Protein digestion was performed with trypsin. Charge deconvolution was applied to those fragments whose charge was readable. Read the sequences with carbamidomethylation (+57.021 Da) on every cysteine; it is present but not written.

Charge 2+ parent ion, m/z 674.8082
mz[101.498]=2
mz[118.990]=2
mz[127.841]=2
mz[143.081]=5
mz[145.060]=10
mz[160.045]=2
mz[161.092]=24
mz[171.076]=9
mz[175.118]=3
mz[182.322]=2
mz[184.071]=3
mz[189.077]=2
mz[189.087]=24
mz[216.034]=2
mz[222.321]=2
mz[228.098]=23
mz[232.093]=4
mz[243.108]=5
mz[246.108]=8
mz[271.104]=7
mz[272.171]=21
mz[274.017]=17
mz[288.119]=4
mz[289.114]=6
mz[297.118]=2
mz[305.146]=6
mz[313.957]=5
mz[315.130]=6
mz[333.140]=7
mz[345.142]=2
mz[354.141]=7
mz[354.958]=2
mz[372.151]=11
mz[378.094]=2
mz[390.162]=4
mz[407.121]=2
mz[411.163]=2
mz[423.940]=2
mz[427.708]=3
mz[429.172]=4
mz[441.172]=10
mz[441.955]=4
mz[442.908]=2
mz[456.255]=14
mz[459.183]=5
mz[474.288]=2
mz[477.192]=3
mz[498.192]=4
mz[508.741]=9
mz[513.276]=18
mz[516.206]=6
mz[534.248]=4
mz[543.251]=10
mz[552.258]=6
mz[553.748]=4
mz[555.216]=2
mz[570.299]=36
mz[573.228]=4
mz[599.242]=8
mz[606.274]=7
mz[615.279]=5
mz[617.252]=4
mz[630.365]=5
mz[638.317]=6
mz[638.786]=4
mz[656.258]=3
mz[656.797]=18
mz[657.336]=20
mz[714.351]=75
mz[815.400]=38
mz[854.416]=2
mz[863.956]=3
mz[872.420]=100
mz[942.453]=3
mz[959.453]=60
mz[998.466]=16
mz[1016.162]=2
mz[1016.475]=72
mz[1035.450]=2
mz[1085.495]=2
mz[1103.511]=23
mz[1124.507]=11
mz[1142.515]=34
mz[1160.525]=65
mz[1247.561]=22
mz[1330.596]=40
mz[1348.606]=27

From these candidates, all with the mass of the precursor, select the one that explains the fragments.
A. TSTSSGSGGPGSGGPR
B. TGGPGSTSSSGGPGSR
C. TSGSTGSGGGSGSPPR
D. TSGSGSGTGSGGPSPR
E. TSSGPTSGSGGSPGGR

Answer: D
Series b and y, matched ions: 5 for A, 2 for B, 15 for C, 21 for D and 7 for E.

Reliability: high, 99%
Explained peaks: 145.060 -> SG internal; 161.092 -> a2; 171.076 -> b2-H2O; 175.118 -> y1; 189.087 -> b2; 228.098 -> b3-H2O; 232.093 -> SGS internal; 246.108 -> b3; 272.171 -> y2; 289.114 -> SGSG internal; 305.146 -> a4; 315.130 -> b4-H2O; 333.140 -> b4; 372.151 -> b5-H2O; 390.162 -> b5; 427.708 -> y10-H2O(2+); 456.255 -> y4; 459.183 -> b6-H2O; 477.192 -> b6; 508.741 -> y12(2+); 513.276 -> y5; 516.206 -> b7-H2O; 543.251 -> y13-H2O(2+); 552.258 -> y13(2+); 570.299 -> y6; 615.279 -> y15-H2O(2+); 617.252 -> b8-H2O; 657.336 -> y7; 714.351 -> y8; 815.400 -> y9; 854.416 -> y10-H2O; 872.420 -> y10; 959.453 -> y11; 998.466 -> y12-H2O; 1016.475 -> y12; 1085.495 -> y13-H2O; 1103.511 -> y13; 1142.515 -> y14-H2O; 1160.525 -> y14; 1247.561 -> y15; 1348.606 -> p